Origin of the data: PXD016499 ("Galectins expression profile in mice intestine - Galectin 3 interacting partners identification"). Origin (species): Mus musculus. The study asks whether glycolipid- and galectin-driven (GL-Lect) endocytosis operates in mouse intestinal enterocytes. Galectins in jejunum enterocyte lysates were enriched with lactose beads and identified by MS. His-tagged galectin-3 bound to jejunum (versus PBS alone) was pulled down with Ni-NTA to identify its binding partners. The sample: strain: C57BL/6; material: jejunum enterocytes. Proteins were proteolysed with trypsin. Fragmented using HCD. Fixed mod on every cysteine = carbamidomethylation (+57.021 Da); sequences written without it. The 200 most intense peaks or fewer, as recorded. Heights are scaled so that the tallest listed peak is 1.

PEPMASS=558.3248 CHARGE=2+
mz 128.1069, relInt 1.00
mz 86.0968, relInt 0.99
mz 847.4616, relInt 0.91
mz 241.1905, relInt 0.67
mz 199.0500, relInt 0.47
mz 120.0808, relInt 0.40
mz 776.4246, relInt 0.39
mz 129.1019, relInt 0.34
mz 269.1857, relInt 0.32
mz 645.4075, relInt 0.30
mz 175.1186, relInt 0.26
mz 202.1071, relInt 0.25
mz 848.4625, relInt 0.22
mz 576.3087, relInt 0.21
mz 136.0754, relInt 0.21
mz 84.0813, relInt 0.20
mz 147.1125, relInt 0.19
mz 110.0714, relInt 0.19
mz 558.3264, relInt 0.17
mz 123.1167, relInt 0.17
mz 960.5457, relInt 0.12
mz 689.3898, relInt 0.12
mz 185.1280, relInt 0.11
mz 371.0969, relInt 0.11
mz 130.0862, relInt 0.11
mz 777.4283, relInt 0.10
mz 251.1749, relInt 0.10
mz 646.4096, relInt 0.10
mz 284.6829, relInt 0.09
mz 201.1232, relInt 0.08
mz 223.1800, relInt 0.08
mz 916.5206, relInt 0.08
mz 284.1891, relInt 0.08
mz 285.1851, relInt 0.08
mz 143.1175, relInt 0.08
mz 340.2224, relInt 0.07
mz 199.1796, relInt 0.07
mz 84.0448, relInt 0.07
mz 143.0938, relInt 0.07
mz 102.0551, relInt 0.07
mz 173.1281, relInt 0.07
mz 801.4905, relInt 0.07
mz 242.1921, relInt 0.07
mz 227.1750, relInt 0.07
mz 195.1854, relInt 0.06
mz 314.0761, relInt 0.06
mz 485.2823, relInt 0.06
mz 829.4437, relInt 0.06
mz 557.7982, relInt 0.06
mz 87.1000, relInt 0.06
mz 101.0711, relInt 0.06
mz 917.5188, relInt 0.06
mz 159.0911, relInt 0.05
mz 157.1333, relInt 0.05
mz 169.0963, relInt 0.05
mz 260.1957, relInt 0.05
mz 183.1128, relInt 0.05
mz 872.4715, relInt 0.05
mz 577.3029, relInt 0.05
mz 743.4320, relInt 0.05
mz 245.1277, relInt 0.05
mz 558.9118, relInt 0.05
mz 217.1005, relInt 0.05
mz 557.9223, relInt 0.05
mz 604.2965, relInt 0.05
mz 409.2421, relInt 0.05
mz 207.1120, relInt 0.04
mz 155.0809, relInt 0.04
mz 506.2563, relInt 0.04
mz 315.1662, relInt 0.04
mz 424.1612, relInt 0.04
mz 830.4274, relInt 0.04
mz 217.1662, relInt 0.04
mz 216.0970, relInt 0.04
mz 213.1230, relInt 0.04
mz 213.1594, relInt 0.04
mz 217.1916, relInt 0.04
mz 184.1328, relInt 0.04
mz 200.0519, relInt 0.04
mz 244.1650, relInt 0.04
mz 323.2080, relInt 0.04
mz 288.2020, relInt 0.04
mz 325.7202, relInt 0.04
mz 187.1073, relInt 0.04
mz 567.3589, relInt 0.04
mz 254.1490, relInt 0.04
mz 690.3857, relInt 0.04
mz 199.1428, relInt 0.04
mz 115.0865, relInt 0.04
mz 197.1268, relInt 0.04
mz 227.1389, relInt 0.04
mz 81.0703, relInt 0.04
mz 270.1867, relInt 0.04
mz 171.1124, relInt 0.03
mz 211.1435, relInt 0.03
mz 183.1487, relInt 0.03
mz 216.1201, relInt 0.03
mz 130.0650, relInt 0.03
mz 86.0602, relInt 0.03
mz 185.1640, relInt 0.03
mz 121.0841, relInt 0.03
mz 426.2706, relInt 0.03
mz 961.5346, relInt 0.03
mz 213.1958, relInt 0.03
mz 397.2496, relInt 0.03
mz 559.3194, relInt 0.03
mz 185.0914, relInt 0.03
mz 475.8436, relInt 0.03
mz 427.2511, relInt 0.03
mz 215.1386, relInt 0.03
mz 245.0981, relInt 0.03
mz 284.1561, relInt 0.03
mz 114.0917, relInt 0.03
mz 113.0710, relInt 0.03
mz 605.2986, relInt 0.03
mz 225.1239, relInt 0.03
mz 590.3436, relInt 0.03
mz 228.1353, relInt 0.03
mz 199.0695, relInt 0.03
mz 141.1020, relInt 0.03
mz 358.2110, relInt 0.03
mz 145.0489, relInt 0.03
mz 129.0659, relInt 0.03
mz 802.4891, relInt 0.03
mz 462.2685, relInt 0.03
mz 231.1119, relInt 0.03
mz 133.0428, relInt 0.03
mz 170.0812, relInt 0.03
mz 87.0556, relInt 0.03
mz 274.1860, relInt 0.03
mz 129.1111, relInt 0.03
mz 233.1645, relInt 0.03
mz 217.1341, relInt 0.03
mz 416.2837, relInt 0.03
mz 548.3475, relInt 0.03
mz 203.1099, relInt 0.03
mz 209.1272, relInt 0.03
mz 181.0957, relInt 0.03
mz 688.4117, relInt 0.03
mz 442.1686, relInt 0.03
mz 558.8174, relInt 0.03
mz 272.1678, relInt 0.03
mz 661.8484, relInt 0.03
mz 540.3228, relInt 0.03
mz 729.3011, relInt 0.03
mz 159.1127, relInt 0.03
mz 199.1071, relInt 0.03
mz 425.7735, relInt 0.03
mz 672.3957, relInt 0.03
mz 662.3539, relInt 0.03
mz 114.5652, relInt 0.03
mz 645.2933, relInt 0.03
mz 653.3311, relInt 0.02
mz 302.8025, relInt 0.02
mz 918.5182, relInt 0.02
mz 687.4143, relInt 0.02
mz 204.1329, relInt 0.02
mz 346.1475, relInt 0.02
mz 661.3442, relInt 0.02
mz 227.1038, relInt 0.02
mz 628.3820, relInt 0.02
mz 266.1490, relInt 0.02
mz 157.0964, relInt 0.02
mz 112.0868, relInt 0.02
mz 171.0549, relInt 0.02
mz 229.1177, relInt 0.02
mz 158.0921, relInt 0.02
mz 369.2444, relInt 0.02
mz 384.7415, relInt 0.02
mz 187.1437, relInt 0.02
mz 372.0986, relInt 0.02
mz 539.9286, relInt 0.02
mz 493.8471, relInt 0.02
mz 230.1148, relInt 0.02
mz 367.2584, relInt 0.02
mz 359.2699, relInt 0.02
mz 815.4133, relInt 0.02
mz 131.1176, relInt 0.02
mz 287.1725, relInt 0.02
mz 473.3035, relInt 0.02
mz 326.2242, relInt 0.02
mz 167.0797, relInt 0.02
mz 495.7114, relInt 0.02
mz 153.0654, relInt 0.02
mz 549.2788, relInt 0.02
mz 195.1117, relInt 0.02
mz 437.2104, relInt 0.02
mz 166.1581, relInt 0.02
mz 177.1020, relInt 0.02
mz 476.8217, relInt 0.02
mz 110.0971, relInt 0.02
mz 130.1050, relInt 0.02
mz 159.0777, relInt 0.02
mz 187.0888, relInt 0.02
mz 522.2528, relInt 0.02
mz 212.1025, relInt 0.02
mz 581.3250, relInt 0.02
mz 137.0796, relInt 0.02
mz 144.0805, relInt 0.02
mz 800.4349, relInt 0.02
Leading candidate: (ac)-LLASINSTVR
Certainty: leaning, 75%
Alternatives: other (doubtful, 25%)
Neutral mass: 1114.635 Da
Fragment annotation: 175.12 (y(1)), 274.19 (y(2)), 462.27 (y(4)), 576.31 (y(5)), 689.39 (y(6)), 776.42 (y(7)), 847.46 (y(8)), 960.55 (y(9)), 269.19 (b(2)), 340.22 (b(3)), 427.25 (b(4)), 158.09 (y(1)-NH3), 358.21 (y(3)-NH3), 829.44 (y(8)-H2O), 830.43 (y(8)-NH3), 251.17 (b(2)-H2O), 409.24 (b(4)-H2O), 128.11 (a(1)), 241.19 (a(2)), 558.33 (parent++), 157.13 (internal LA-CO), 159.08 (internal AS), 173.13 (internal SI-CO), 183.11 (internal SI-H2O), 185.13 (internal LA), 201.12 (internal SI), 228.14 (internal IN), 315.17 (internal SIN), 86.10 (L/I immonium), 87.06 (N immonium), 112.09 (R-NH3 immonium), 87.10 (L/I immonium isotope), 129.11 (a(1) isotope), 242.19 (a(2) isotope), 270.19 (b(2) isotope), 777.43 (y(7) isotope), 848.46 (y(8) isotope)